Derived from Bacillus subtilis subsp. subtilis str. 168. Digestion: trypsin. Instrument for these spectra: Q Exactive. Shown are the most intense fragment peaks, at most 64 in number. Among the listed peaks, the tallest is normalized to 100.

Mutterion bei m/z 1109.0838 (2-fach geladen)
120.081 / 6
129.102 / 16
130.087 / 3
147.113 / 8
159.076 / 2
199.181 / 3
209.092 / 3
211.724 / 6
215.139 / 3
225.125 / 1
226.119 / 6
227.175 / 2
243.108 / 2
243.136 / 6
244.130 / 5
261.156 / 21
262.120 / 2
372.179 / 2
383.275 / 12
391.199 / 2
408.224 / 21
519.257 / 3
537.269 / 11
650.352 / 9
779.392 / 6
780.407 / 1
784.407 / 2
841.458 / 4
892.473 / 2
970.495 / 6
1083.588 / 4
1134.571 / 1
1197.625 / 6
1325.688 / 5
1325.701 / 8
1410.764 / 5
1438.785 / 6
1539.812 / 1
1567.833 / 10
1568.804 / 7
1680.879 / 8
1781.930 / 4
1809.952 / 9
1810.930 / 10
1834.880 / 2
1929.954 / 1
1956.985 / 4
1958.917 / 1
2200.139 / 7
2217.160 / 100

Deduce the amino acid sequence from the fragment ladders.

A neutral mass of 2216.153 Da follows from the precursor at m/z 1109.0838 with charge 2+.

y series | from C-terminus | start H2O + H+ (19.018):
y1 147.113: +128.095 = K
y2 261.156: +114.043 = N
y3 408.224: +147.068 = F
y4 537.269: +129.045 = E
y5 650.352: +113.083 = L/I
y6 779.392: +129.040 = E
y7 892.473: +113.081 = L/I
y9 1134.571: +242.098 = a gap consistent with N + Q
y? 1834.880: +700.309 = a gap that this step does not resolve
Delta mass, final y ion to intact peptide (MH+): 382.28 = a gap that this step does not resolve

b series, read from the N-terminus, starting from a proton (1.007):
b2 227.175: +226.168 = a gap consistent with L/I + L/I
b3 383.275: +156.100 = R
b? 841.458: +458.183 = a gap that this step does not resolve
b? 970.495: +129.037 = E
b? 1083.588: +113.093 = L/I
b? 1197.625: +114.037 = N
b? 1325.688: +128.063 = Q
b? 1438.785: +113.097 = L/I
b? 1567.833: +129.048 = E
b? 1809.952: +242.119 = a gap consistent with E + L/I, or K + N, or N + Q
Step from the last b ion to MH+ less water: 389.20 = a gap that this step does not resolve

These singly charged ions give only part of the sequence: [226.168 Da]R[458.183 Da]ELNQLELEFNK. L stands for leucine or isoleucine, which have the same mass.

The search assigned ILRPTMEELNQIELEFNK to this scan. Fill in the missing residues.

226.168: IL, 226.168 by calculation
458.183: PTME, 458.184 by calculation
Peptide mass: 2216.151 Da (calculated).

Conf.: very strong
Fragment ions:
- 147.113: y1+
- 261.156: y2+
- 408.224: y3+
- 537.269: y4+
- 650.352: y5+
- 779.392: y6+
- 892.473: y7+
- 1134.571: y9+
- 1834.880: y15+
- 227.175: b2+
- 383.275: b3+
- 841.458: b7+
- 970.495: b8+
- 1083.588: b9+
- 1197.625: b10+
- 1325.688: b11+
- 1438.785: b12+
- 1567.833: b13+
- 784.407: b13++
- 1680.879: b14+
- 1809.952: b15+
- 1956.985: b16+
- 129.102: y1-H2O+
- 130.087: y1-NH3+
- 244.130: y2-NH3+
- 391.199: y3-NH3+
- 519.257: y4-H2O+
- 199.181: a2+
- 1539.812: a13+
- 2217.160: precursor+
- 215.139: int. EL-CO
- 225.125: int. EL-H2O
- 243.108: int. NQ
- 243.136: int. EL
- 262.120: int. FN
- 372.179: int. EEL
- 120.081: F immonium